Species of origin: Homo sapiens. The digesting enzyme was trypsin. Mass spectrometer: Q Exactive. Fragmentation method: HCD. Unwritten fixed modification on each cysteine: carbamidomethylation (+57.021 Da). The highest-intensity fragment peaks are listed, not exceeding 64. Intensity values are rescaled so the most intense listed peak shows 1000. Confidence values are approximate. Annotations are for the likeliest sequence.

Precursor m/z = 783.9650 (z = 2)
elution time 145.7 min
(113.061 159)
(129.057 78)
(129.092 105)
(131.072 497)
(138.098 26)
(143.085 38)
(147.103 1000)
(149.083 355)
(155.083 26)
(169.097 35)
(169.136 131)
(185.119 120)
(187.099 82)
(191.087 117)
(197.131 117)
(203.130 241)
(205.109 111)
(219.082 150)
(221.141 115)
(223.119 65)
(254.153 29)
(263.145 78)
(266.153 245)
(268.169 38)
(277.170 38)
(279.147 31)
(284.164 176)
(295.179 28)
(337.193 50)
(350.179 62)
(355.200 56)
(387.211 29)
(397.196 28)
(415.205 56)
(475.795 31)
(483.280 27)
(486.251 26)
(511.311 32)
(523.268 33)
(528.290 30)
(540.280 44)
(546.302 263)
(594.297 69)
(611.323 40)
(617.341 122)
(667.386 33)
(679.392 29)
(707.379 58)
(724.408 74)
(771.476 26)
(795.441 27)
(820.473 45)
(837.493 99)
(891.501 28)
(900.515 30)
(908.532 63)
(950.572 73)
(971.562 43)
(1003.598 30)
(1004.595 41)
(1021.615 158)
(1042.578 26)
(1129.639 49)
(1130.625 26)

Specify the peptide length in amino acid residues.
It has 16 residues.

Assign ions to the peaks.
263.145 is y2 +ML, 350.179 is y3 +S, 546.302 is y5 +PV, 617.341 is y6 +A, 155.083 is b2 +GP, 254.153 is b3 +V, 355.200 is b4 +T, 540.280 is b6 +NA, 611.323 is b7 +A, 724.408 is b8 +I, 837.493 is b9 +L, 950.572 is b10 +L, 1021.615 is b11 +A, 528.290 is y5-18, 337.193 is b4-18, 594.297 is b7-17, 707.379 is b8-17, 820.473 is b9-17, 1003.598 is b11-18, 1004.595 is b11-17, 266.153 is PVS-18 internal, 268.169 is APV internal, 284.164 is PVS internal, 415.205 is PVSM internal

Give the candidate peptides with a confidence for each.
  GPVTNAAILLAPVSML: high

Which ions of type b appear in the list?
b2, b3, b4, b6, b7, b8, b9, b10 and b11.

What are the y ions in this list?
y2, y3, y5 and y6.

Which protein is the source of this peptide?
WD repeat-containing protein 18 (WDR18, Q9BV38), residues 311 to 326.

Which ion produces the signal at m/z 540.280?
mz=540.280; ion=b6; description=the first 6 residues (GPVTNA), charge 1+